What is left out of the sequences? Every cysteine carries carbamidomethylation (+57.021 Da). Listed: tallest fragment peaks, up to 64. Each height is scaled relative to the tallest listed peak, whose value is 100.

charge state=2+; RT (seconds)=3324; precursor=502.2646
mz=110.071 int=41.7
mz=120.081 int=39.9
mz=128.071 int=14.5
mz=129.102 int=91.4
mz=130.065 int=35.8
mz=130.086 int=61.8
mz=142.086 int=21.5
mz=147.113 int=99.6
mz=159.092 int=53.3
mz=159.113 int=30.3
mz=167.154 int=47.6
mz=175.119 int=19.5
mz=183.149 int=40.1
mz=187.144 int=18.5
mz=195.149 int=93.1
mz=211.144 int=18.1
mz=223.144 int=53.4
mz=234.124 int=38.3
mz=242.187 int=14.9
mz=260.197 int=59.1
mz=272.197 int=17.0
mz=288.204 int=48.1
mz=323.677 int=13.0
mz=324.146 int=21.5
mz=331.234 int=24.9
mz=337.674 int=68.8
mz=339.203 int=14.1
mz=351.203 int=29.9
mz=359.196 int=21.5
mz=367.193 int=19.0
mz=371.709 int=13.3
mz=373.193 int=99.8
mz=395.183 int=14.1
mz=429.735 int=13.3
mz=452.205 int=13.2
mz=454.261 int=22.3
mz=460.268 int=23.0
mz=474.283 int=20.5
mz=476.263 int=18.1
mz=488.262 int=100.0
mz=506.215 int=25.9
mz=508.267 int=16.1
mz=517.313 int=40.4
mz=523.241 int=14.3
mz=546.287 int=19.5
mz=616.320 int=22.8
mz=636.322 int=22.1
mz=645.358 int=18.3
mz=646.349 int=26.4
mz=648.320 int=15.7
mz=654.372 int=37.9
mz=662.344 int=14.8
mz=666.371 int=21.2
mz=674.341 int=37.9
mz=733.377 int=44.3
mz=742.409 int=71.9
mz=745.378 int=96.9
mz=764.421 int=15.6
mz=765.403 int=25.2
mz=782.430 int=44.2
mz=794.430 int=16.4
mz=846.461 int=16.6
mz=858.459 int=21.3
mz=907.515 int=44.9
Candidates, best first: {"NFPVEELR": 0.90}
Modifications: none | Precursor mass error: +1.2 ppm | Matched intensity: 12% | Backbone bonds with an ion: 5 of 7
Fragment matches:
ion	m/z
y1	175.119
y2	288.204
y4	546.287
y5	645.358
y6	742.409
y6^2	371.709
a2	234.124
Imm-F	120.081

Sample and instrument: Digestion of the proteins employed trypsin. Tandem mass spectra were obtained on Orbitrap Exploris 480 by means of HCD fragmentation.